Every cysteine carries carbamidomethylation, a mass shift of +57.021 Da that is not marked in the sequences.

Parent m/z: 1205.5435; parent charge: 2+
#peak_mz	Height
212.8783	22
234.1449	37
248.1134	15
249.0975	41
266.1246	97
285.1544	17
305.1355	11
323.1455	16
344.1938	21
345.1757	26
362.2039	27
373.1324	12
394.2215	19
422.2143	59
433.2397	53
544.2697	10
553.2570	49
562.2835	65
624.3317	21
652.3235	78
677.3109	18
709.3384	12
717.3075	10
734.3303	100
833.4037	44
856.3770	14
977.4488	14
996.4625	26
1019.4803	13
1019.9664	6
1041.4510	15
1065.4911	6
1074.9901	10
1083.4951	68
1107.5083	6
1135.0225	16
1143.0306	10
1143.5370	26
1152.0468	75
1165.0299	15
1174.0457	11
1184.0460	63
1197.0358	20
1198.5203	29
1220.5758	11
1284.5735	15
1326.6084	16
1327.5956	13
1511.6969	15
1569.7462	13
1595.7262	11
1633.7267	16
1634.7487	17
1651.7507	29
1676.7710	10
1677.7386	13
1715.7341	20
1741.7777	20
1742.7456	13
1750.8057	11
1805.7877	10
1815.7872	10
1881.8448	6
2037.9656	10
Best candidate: HQGVMVGM(ox)GQK(carb)DSYVGDEAQSK - very likely, 90%
PTMs: oxidation on M8 and carbamylation on K11 | Monoisotopic mass: 2409.0689 Da | Precursor error: +1.5 ppm | Neutral mass: 2409.072 Da | Order not shown by the fragments: H1-Q2, G9-Q10, S21-K22
Fragment ions: y2 = 234.1449; b2-18 = 248.1134; b2-17 = 249.0975; b2 = 266.1246; int(QGV) = 285.1544; b3-18 = 305.1355; b3 = 323.1455; y3-18 = 344.1938; y3-17 = 345.1757; y3 = 362.2039; int(GDEA) = 373.1324; a4 = 394.2215; b4 = 422.2143; y4 = 433.2397; y5-18 = 544.2697; b5 = 553.2570; y5 = 562.2835; a6 = 624.3317; b6 = 652.3235; y6 = 677.3109; b7 = 709.3384; y7-17 = 717.3075; y7 = 734.3303; y8 = 833.4037; b8 = 856.3770; y9 = 996.4625; b10 = 1041.4510; y10-18 = 1065.4911; y10 = 1083.4951; parent-17^2 = 1197.0358; y11 = 1198.5203; b12 = 1327.5956

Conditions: The sample was prepared from Dreissena polymorpha. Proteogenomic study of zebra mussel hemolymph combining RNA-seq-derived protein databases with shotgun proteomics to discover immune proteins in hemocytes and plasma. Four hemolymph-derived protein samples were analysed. Digestion enzyme: trypsin. Note that the instrument was Q Exactive.